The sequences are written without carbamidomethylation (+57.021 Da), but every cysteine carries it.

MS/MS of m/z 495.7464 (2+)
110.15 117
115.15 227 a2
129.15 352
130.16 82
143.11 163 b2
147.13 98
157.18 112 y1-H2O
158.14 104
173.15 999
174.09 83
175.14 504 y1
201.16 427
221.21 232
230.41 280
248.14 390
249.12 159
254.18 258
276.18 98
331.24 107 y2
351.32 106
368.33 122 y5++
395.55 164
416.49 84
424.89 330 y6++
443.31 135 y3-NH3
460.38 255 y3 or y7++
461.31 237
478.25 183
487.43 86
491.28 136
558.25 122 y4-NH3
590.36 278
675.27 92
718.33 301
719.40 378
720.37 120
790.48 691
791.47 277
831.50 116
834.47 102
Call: AALCDERR - 0.99
Modifications: only the fixed ones
Calculated monoisotopic mass: 989.4713 Da
Error: +7.0 ppm
Matched intensity: 23%
Bonds covered: 4 of 7
Source protein: Paraflagellar rod protein (Tb03.5L5.480, Q580U4)
Residues: 1126-1133
Observed mass: 989.478 Da
Residues whose order the peaks leave open: C4-E6

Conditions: Material from Trypanosoma brucei was analysed. Proteins were cut into peptides with trypsin. Which instrument and fragmentation? Orbitrap Fusion Lumos and HCD. Fragments were measured at unit resolution, so match them within 0.5 m/z.